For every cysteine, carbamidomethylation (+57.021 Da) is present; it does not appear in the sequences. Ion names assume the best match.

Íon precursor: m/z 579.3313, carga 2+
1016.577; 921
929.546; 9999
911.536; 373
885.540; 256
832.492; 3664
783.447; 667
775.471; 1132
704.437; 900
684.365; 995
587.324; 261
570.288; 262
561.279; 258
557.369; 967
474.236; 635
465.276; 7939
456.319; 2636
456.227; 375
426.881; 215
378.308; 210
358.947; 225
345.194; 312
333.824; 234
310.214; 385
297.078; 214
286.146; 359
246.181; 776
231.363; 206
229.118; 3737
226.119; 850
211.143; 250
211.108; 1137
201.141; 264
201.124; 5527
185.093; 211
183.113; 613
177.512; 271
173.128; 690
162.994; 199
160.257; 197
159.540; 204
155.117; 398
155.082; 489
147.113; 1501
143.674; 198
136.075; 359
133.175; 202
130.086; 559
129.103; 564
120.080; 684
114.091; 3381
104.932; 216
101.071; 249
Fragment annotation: y(1) 147.113; y(2) 246.181; y(4) 456.319; y(5) 557.369; y(6) 704.437; y(7) 775.471; y(8) 832.492; y(9) 929.546; y(9)++ 465.276; y(10) 1016.577; b(2) 229.118; y(1)-H2O 129.103; y(1)-NH3 130.086; y(9)-H2O 911.536; b(2)-H2O 211.108; a(1) 114.091; a(2) 201.124; internal PG 155.082; internal SP 185.093; internal PL 211.143; internal PGA 226.119; internal PLV 310.214; internal PGAFT 474.236; immonium F 120.080
Shortlist:
* [Acetyl]-VSPGAFTPLVK - high
Chemical formula: C55H88N12O15
Theoretical neutral mass: 1156.6492 Da
Intensity explained: 84%
Backbone bonds with an ion: 9 of 10
Source protein: Decorin (DCN, P07585)
Protein positions: 120-130
Organism: Homo sapiens
Measured neutral mass: 1156.648 Da
Stretches of unproven order: P8-L9

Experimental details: The sample was prepared from Homo sapiens. The sample was digested using trypsin. Precursors were fragmented using HCD.